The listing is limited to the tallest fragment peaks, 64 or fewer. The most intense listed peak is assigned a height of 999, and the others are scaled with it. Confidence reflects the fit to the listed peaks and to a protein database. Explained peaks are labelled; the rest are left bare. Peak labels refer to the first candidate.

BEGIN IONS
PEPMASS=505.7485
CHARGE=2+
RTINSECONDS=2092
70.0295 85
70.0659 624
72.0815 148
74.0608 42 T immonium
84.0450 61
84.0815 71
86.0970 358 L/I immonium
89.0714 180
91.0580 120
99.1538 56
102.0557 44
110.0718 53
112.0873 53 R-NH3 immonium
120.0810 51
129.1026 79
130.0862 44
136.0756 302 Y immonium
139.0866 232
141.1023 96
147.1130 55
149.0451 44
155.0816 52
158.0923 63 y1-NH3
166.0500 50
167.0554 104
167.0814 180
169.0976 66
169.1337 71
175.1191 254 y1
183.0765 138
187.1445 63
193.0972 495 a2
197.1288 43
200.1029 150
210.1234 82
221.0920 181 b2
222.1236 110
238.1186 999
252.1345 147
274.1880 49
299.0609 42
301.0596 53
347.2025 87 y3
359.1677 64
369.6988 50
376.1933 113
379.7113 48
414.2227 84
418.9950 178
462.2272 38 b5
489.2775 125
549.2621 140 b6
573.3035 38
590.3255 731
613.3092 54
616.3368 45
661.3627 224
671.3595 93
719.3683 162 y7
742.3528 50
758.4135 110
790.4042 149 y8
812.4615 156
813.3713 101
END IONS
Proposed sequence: GYAGLSDTAR
Estimated confidence: 99%
Mods: none
Chemical formula: C42H67N13O16
Theoretical neutral mass: 1009.4829 Da
Matched intensity: 26%
Cleavages seen: 6 of 9
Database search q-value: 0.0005
Precursor neutral mass: 1009.482 Da

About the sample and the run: Protease used: trypsin. Fragmented by HCD.